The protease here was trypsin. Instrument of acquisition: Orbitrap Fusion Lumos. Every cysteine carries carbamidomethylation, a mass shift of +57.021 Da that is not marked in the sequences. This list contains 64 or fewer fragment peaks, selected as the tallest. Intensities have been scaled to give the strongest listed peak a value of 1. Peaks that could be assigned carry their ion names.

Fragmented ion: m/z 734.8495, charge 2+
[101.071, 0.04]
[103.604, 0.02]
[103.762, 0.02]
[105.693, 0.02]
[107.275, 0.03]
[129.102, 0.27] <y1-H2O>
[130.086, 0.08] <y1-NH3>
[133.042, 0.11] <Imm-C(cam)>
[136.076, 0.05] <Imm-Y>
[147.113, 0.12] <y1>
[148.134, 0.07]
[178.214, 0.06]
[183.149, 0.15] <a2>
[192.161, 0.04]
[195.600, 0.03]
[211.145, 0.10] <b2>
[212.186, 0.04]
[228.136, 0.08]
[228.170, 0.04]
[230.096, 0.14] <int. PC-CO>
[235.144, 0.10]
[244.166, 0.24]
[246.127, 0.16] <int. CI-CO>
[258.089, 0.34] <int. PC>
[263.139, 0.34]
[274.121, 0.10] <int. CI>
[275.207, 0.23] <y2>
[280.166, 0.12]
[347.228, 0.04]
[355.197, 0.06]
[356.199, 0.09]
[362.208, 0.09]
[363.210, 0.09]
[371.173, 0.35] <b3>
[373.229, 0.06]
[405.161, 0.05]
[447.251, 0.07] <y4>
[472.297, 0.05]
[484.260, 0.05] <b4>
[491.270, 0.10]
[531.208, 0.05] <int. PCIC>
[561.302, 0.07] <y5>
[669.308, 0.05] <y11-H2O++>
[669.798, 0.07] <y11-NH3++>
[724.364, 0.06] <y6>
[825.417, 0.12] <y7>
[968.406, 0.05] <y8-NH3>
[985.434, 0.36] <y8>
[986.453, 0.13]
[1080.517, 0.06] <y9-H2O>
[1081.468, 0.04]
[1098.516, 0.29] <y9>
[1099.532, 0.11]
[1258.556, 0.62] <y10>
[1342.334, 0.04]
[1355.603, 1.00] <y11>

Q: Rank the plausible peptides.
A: LPCICTYNGDKK
Confidence: 0.99

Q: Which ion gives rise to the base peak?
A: Ion: y11. m/z: 1355.603. Corresponds to the last 11 residues (PCICTYNGDKK), charge 1+.

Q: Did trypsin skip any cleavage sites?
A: 1 missed: after K11.

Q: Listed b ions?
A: b2, b3 and b4.

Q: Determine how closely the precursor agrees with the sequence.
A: The error is -0.4 ppm relative to the theoretical m/z of 734.8498.